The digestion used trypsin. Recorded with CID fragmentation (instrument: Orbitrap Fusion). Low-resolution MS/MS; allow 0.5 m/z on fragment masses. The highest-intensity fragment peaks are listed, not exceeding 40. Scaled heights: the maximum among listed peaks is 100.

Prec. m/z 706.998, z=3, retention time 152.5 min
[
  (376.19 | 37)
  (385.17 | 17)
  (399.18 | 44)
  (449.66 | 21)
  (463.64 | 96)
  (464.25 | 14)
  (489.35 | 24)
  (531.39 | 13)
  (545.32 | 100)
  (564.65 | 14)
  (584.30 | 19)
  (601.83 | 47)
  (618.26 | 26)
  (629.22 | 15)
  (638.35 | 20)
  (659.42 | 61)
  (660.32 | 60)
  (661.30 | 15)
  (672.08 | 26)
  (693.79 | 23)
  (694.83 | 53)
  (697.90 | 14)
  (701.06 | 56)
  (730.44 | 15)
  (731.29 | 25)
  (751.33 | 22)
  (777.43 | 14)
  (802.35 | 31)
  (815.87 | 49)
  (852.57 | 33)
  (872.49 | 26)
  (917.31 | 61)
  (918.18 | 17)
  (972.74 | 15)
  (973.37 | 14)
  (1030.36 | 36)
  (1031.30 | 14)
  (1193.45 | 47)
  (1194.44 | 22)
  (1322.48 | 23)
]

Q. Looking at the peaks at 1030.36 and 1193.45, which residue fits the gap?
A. A residue mass of 163.06, that of tyrosine (Y), matches the observed gap of 163.09.

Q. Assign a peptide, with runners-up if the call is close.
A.
* [+229.1629]-GEPFHEYLDSMFFDR, 99%

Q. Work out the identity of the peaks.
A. {"b5++": 399.18, "b6++": 463.64, "b7++": 545.32, "y4+": 584.30, "b8++": 601.83, "b9++": 659.42, "b10-H2O++": 693.79, "precursor-H2O+++": 701.06, "y11++": 730.44, "y6+": 802.35, "y13++": 852.57, "y7+": 917.31, "y7+ iso1": 918.18, "b14++": 972.74, "y8+": 1030.36, "y8+ iso1": 1031.30, "y9+": 1193.45, "y9+ iso1": 1194.44, "y10+": 1322.48}

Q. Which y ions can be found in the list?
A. y4, y6, y7, y8, y9, y10, y11 and y13.

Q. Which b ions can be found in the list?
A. b5, b6, b7, b8, b9 and b14.

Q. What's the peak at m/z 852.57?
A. The ion y13++ accounts for m/z 852.57: the last 13 residues (PFHEYLDSMFFDR), charge 2+.